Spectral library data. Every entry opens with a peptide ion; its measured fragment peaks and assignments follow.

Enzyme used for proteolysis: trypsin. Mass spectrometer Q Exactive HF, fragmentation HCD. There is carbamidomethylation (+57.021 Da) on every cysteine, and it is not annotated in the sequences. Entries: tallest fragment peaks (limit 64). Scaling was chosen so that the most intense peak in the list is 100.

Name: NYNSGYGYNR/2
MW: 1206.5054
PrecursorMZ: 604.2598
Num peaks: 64
120.080 3
127.086 4
129.102 10
130.086 2
136.075 67 imm. Y
146.060 13
147.113 6
158.092 4 y1-NH3
173.129 5
175.119 14 y1
188.071 3
189.087 3
191.083 14
198.087 2
202.082 7 int NS
205.097 3
219.079 6
226.119 4
233.092 22
250.118 100 a2
260.104 3 b2-H2O
261.086 11 b2-NH3
261.155 3
272.135 6 y2-NH3
272.172 3
277.130 3
278.113 30 b2
289.162 6 y2
290.116 3
347.137 2
358.102 4
375.128 6 b3-NH3
392.155 7 b3
452.225 6 y3
492.221 5 y4-NH3
509.246 34 y4
529.721 3
543.715 3
552.232 3
653.309 4
672.309 18 y5
689.356 3
712.311 3 y6-NH3
725.312 3
729.329 39 y6
733.845 3
754.349 6
760.826 3
798.359 7 y7-H2O
799.348 3
816.363 55 y7
826.352 3
845.416 2
891.415 5
896.358 4
912.393 6 y8-H2O
913.380 26 y8-NH3
930.405 99 y8
940.400 2
941.377 3
1076.453 4
1086.428 6
1093.483 3
1103.452 26
ID confidence: 0.99

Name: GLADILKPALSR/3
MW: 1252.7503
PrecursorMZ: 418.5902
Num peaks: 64
120.080 9
129.102 48
130.065 3
132.080 2
136.075 5
141.066 2
141.103 2 int PA-CO
143.118 94 a2
147.113 3
157.133 3
158.093 2 y1-NH3
159.076 2 int AD-CO
159.092 9
169.097 3 int PA
170.060 8
171.113 22 b2
173.129 5 int LS-CO
175.119 14 y1
187.071 3 int AD
187.145 1
197.128 1
199.180 4
200.139 2
201.123 9 int LS
228.678 3
229.118 6 int DI
233.165 2
242.154 1
242.185 10 int LK
245.125 1 y2-NH3
254.151 1
262.150 2 y2
272.165 11 y5^2
274.186 2
282.181 2 int PAL
289.133 3
300.155 22 int LAD
327.699 2 y6-NH3^2
336.213 8 y6^2
357.179 2 b4
365.158 1
375.235 3 y3
387.270 4
392.755 1 y7^2
409.714 3
413.238 3 int LADI
437.250 4
446.273 6 y4
449.296 4 y8^2
502.300 6
506.810 8 y9^2
525.309 2 y5-H2O
526.300 3 y5-NH3
542.329 24 y10^2
543.324 100 y5
566.292 4
607.351 1
608.340 2
637.307 3
649.366 9
671.419 29 y6
722.401 2
784.503 17 y7
897.587 2 y8
ID confidence: 0.99